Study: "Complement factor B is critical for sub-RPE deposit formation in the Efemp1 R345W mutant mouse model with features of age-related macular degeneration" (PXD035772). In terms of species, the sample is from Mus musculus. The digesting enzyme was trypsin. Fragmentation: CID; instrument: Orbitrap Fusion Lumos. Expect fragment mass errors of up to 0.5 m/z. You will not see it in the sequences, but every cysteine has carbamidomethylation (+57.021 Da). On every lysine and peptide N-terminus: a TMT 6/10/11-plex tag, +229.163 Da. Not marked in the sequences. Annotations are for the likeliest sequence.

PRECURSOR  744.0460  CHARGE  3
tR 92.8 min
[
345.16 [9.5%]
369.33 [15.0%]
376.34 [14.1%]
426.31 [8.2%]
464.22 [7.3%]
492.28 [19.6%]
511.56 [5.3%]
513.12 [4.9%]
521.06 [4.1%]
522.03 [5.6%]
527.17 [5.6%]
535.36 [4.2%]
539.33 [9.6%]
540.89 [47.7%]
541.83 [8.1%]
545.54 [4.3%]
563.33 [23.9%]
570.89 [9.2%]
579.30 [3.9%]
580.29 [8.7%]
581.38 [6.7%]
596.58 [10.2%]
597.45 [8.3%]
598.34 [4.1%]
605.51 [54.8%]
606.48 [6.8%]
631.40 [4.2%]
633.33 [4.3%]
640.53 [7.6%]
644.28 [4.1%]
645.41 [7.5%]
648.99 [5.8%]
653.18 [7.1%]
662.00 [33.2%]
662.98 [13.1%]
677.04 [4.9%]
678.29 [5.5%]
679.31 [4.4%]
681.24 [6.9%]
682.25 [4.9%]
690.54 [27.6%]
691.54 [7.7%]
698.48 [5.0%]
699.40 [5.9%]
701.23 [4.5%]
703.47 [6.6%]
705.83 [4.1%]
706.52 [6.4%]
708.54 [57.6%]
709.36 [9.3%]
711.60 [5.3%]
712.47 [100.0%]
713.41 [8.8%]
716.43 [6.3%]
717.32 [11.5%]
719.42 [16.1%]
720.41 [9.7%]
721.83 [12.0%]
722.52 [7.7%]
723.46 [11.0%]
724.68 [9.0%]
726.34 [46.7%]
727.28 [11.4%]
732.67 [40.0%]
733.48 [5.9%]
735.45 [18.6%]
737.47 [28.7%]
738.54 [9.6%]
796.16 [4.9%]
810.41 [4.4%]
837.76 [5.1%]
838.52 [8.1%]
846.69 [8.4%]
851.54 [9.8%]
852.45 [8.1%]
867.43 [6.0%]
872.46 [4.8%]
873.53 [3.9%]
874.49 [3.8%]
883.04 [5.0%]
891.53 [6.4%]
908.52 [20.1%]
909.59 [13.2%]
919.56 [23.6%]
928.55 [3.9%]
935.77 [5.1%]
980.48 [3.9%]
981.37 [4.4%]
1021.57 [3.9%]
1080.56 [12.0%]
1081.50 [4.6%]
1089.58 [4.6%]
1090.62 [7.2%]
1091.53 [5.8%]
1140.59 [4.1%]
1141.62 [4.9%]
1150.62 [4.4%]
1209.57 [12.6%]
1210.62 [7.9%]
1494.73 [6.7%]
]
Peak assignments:
376.34: y1 +K
539.33: y2 +Y
640.53: y3 +T
737.47: y4 +P
369.33: y4²⁺
851.54: y5 +N
426.31: y5²⁺
908.52: y6 +G
1021.57: y7 +I
1150.62: y8 +E
867.43: b6
981.37: b7 +N
1080.56: b8 +V
540.89: b8²⁺
1209.57: b9 +E
605.51: b9²⁺
662.00: b10²⁺ +I
690.54: b11²⁺ +G
846.69: b14²⁺ +NPT
719.42: y4-H2O
891.53: y6-NH3
631.40: b4-H2O
596.58: b9-H2O²⁺
738.54: y4 M+1
909.59: y6 M+1
1081.50: b8 M+1
1210.62: b9 M+1
Top candidate: M(ox)TNGAM(ox)NVEIGNPTYK
Est. probability: 0.99
Formula: C89[13C]8H158N22[15N]2O31S2 | Explained intensity: 35% | Bond coverage: 10 of 15 | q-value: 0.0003 | Protein's organism: Mus musculus | Neutral mass: 2229.116 Da | Stretches of unproven order: M1-M6